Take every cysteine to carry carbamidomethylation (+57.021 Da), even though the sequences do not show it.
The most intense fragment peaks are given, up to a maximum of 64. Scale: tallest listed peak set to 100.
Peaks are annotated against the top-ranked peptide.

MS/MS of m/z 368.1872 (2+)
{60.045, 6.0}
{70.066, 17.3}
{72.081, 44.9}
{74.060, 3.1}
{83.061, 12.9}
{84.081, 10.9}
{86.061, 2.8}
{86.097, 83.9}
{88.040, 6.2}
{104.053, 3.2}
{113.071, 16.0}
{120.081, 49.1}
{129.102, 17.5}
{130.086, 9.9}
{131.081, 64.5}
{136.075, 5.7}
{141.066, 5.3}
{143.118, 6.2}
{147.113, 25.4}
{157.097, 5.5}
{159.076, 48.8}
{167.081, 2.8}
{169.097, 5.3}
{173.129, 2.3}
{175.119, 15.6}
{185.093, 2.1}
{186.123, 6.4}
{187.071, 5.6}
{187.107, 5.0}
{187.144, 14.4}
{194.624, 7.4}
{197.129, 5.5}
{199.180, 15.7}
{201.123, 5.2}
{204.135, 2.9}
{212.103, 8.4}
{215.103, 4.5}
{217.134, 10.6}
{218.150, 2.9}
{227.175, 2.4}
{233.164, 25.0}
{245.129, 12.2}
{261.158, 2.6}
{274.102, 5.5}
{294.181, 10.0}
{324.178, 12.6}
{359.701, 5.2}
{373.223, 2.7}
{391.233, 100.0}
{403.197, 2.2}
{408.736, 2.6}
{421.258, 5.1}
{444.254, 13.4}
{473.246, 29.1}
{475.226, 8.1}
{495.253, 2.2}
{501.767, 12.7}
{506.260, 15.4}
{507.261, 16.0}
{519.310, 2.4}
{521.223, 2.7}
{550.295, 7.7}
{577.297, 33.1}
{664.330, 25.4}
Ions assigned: 147.11 y(1), 294.18 y(2), 391.23 y(3), 506.26 y(4), 577.30 y(5), 664.33 y(6), 159.08 b(2), 129.10 y(1)-H2O, 130.09 y(1)-NH3, 373.22 y(3)-H2O, 141.07 b(2)-H2O, 212.10 b(3)-H2O, 131.08 a(2), 187.07 internal AD, 217.13 internal PF-CO, 245.13 internal PF, 274.10 internal SAD, 60.05 imm. S, 70.07 imm. P, 84.08 imm. K-NH3, 88.04 imm. D, 120.08 imm. F
Proposed sequence: ASADPFK
Assignment confidence: secure, 99%
Alternatives: none close
Modified residues: none
Calculated mass: 734.3599 Da
Precursor error: -0.1 ppm
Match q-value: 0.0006
From protein: Apolipophorins (100120378, A0A7M7G5E8)
Observed mass: 734.360 Da
Order taken from the database: none

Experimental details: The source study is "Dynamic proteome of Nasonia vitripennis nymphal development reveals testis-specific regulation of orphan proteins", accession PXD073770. Taxonomy: Nasonia vitripennis. The proteins had been digested by trypsin. Acquired on Q Exactive HF.